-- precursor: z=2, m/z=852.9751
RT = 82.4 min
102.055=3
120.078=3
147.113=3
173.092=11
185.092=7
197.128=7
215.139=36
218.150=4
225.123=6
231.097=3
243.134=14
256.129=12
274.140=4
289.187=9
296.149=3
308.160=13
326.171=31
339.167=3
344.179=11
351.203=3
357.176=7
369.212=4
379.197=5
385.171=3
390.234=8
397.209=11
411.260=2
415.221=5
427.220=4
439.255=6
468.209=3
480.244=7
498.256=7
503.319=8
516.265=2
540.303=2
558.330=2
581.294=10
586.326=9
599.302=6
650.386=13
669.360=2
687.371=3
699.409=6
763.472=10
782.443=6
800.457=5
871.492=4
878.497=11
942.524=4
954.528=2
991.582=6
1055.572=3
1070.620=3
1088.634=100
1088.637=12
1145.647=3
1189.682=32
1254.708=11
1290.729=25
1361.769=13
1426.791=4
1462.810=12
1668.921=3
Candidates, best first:
1. EITATTPLDIFLTAAK | 99%
Chemical formula: C78H129N17O25
Calculated mass: 1703.9346 Da
Precursor error: +0.6 ppm
Share of listed intensity explained: 75%
Cleavages seen: 14 of 15
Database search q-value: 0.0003
Order not shown by the fragments: E1-I2
Marked peaks: a1 (102.055), y1 (147.113), internal TA (173.092), a2 (215.139), y2 (218.150), b2-H2O (225.123), b2 (243.134), internal TAT-H2O (256.129), internal TAT (274.140), y3 (289.187), b3-H2O (326.171), b3 (344.179), y4 (390.234), b4-H2O (397.209), b4 (415.221), internal TPLD (427.220), internal PLDI (439.255), b5-H2O (498.256), y5 (503.319), b5 (516.265), internal PLDIF (586.326), b6-H2O (599.302), y6 (650.386), internal PLDIFL (699.409), y7 (763.472), y8 (878.497), y9 (991.582), y10-H2O (1070.620), y10 (1088.634), y11 (1189.682), y12 (1290.729), y13 (1361.769), y14 (1462.810)

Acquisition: Digestion protease: trypsin.